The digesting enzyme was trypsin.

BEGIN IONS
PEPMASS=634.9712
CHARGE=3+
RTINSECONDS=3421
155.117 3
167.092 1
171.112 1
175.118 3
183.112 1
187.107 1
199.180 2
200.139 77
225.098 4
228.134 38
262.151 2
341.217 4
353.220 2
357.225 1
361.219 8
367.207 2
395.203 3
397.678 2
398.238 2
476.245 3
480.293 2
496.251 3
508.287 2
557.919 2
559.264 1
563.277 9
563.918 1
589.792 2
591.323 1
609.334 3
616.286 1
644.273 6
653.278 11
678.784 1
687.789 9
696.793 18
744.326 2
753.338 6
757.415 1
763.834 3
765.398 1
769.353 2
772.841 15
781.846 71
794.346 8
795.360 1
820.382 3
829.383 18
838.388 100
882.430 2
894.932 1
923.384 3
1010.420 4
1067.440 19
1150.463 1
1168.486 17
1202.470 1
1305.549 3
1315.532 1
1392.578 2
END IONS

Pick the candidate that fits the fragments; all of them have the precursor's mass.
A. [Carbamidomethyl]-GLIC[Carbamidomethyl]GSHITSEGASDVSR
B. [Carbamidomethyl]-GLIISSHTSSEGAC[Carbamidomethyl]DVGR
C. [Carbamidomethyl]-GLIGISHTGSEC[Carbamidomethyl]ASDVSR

C, peptide [Carbamidomethyl]-GLIGISHTGSEC[Carbamidomethyl]ASDVSR. Matches among the b and y ions: 11 for A, 6 for B and 22 for C.

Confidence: 85%
Ion assignments: {"y1": 175.118, "y2": 262.151, "y3": 361.219, "y4": 476.245, "y5": 563.277, "y7": 794.346, "y7++": 397.678, "y8": 923.384, "y9": 1010.420, "y10": 1067.440, "y11": 1168.486, "y12": 1305.549, "y12++": 653.278, "y13": 1392.578, "y13++": 696.793, "y14++": 753.338, "y15++": 781.846, "y16++": 838.388, "y16+++": 559.264, "y17++": 894.932, "b2": 228.134, "b3": 341.217, "b4": 398.238, "y12-H2O++": 644.273, "y13-H2O++": 687.789, "y14-H2O++": 744.326, "y15-H2O++": 772.841, "y16-H2O++": 829.383, "a2": 200.139, "internal IG": 171.112, "internal VS": 187.107, "internal SH": 225.098, "internal GISH": 395.203}